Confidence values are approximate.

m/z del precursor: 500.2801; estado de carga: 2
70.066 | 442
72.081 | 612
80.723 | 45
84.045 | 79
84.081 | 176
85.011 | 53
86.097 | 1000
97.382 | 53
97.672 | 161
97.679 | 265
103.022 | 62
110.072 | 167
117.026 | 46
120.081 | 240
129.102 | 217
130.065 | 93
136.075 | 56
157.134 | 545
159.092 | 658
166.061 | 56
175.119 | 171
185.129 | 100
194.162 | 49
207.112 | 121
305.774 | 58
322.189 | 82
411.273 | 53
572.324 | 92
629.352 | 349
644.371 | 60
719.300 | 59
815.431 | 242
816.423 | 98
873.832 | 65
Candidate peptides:
#1 ALWGHIFR: very high
Modified residues: none | Molecular formula: C49H70N14O9 | Error: +0.6 ppm | Matched intensity: 54% | Cleavages seen: 4 of 7 | Protein match: Uncharacterized protein (LtaPh_3028900, A0A640KMF6) | Species: Leishmania tarentolae | Observed mass: 998.546 Da | Residues whose order the peaks leave open: A1-L2, G4-I6
Peak annotations: 86.10 = imm. L/I | 110.07 = imm. H | 120.08 = imm. F | 157.13 = a2 | 159.09 = imm. W | 175.12 = y1 | 185.13 = b2 | 322.19 = y2 | 629.35 = y5 | 815.43 = y6

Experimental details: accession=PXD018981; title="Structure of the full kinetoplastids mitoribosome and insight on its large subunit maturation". Organisms in this study: Leishmania tarentolae and Trypanosoma cruzi cruzi. Digestion protease: trypsin. Data were collected with HCD fragmentation on Q Exactive.